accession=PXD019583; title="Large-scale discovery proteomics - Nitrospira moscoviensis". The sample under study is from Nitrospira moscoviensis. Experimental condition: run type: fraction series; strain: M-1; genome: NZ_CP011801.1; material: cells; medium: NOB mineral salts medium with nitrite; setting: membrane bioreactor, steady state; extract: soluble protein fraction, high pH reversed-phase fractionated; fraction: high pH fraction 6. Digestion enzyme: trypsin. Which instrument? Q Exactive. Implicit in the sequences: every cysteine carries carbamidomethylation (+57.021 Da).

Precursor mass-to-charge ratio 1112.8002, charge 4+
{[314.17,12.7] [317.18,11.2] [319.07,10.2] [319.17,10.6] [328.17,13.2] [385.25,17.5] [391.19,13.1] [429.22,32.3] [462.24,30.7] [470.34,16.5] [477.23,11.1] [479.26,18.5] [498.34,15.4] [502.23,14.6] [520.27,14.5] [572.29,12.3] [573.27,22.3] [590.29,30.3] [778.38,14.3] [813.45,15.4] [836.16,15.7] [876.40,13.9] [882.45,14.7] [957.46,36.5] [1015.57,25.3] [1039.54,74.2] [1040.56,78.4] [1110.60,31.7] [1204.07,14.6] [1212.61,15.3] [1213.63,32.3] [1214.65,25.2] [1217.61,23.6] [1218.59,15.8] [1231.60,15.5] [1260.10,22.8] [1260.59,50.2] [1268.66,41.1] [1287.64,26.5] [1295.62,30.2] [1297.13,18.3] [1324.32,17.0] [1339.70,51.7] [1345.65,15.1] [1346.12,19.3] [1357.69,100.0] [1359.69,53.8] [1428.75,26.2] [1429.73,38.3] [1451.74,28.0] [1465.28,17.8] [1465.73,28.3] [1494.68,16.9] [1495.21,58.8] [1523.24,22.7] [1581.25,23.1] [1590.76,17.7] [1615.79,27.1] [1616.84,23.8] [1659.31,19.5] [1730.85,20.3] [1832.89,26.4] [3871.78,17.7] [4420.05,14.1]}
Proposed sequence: LGYQQPVTMISADDAGPYDRPNISKDYLAGTAPEEWIPLR 90%
PTMs: none; Formula: C199H303N51O63S; Calculated mass: 4447.1795 Da; Precursor error: -1.7 ppm; Intensity explained: 38%; Protein: Ferredoxin--NAD(+) reductase (NITMOv2_1384, A0A0K2GA10); Species: Nitrospira moscoviensis; Precursor neutral mass: 4447.172 Da
Fragment ions:
  385.25 y3
  429.22 int. EWI
  462.24 b4
  498.34 y4
  520.27 y8^2+
  572.29 b5-H2O
  573.27 b5-NH3
  590.29 b5
  813.45 y6
  1039.54 y8
  1110.60 y9
  1213.63 y21^2+
  1268.66 y11
  1295.62 b24^2+
  1339.70 y12
  1359.69 b25^2+
  1429.73 y25^2+
  1590.76 b15
  1615.79 y29^2+
  1659.31 y30^2+
  1730.85 y15